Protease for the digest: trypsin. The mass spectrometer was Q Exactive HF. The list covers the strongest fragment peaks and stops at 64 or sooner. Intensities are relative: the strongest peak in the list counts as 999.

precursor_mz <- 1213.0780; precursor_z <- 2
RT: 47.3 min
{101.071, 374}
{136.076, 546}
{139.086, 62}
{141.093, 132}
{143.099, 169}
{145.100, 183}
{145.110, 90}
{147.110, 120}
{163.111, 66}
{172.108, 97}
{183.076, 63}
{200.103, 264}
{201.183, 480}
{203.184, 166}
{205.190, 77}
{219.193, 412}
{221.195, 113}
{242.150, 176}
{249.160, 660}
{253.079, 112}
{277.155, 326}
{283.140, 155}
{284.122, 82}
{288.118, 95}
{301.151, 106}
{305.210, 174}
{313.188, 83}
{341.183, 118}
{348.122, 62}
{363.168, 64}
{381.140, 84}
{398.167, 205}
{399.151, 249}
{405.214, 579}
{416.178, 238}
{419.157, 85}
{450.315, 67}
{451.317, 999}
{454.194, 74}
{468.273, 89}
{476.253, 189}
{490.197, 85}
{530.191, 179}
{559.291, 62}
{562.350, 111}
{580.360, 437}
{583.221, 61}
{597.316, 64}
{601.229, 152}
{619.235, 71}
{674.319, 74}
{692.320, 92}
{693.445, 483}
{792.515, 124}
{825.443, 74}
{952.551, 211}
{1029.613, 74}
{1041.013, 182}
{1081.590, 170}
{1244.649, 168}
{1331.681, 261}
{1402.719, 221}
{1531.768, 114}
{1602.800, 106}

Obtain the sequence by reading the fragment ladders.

The precursor sits at m/z 1213.0780 with charge 2+, so the neutral mass is 2424.141 Da.

From a start of water plus a proton (19.018), the y ions read from the C-terminal end:
y1 451.317: +432.299 = K(+304.21)
y2 580.360: +129.043 = E
y3 693.445: +113.085 = L/I
y4 792.515: +99.070 = V
y5 952.551: +160.036 = C(+57.02)
y6 1081.590: +129.039 = E
y7 1244.649: +163.059 = Y
y8 1331.681: +87.032 = S
y9 1402.719: +71.038 = A
y10 1531.768: +129.049 = E
y11 1602.800: +71.032 = A
Last y -> MH+ (whole peptide): 822.35 = an unresolved gap

Reading the b ions from the N-terminus, with a proton (1.007) as the start:
b2 277.155: +276.148 = a gap that could be L/I + Y
b3 405.214: +128.059 = Q
b4 476.253: +71.039 = A
b6 692.320: +216.067 = a gap that could be D + T, or E + S

b 692.320 plus y 1602.800 differs from the neutral mass plus two protons by 131.04 = M

Reading, N- to C-terminus: [276.148 Da]QA[216.067 Da]MAEASYEC(+57.02)VLEK(+304.21) (unresolved stretches are given as masses). Read L as L or I.

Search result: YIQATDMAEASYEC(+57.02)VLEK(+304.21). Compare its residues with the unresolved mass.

276.148: YI, 276.147 by calculation
216.067: TD, 216.075 by calculation
The whole peptide comes to 2424.150 Da, against 2424.141 measured.

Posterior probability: 99%
Ion assignments: 451.32 (y(1)); 580.36 (y(2)); 693.45 (y(3)); 792.52 (y(4)); 952.55 (y(5)); 1081.59 (y(6)); 1244.65 (y(7)); 1331.68 (y(8)); 1402.72 (y(9)); 1531.77 (y(10)); 1602.80 (y(11)); 277.16 (b(2)); 405.21 (b(3)); 476.25 (b(4)); 692.32 (b(6)); 562.35 (y(2)-H2O); 559.29 (b(5)-H2O); 674.32 (b(6)-H2O); 249.16 (a(2)); 172.11 (int(QA-CO)); 200.10 (int(QA)); 242.15 (int(IQ)); 283.14 (int(QAT-H2O)); 288.12 (int(ATD)); 301.15 (int(QAT)); 313.19 (int(IQA)); 348.12 (int(TDM)); 416.18 (int(QATD)); 419.16 (int(ATDM)); 101.07 (imm Q); 136.08 (imm Y); 305.21 (tag ion)